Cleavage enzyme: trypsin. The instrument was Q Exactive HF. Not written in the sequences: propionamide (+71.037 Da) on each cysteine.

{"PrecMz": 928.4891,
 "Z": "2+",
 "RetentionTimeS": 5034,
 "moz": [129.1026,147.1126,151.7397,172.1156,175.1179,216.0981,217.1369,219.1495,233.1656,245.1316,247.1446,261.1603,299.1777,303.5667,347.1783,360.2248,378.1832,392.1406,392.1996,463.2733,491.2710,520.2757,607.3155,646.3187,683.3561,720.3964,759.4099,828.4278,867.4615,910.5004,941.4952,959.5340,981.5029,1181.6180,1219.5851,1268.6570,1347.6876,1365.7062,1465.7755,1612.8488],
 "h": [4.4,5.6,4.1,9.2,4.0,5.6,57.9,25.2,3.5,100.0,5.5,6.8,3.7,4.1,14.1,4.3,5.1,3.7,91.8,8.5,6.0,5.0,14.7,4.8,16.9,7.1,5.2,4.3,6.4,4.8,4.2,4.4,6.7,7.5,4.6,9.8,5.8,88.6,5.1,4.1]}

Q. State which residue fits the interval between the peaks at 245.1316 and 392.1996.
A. The gap is 147.0680, which matches phenylalanine (F), residue mass 147.0684.

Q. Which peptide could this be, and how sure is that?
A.
* MIFVPSSLNFLSLMEK, probability 99%

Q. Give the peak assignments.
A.
147.1126 y1 +K
520.2757 y4 +LME
607.3155 y5 +S
720.3964 y6 +L
867.4615 y7 +F
981.5029 y8 +N
1181.6180 y10 +SL
1268.6570 y11 +S
1365.7062 y12 +P
683.3561 y12++
245.1316 b2 +MI
392.1996 b3 +F
491.2710 b4 +V
129.1026 y1-H2O
1347.6876 y12-H2O
217.1369 a2
463.2733 a4
219.1495 internal FV-CO
233.1656 internal IF-CO
247.1446 internal FV
261.1603 internal IF
360.2248 internal IFV
646.3187 internal PSSLNF

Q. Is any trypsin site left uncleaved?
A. None.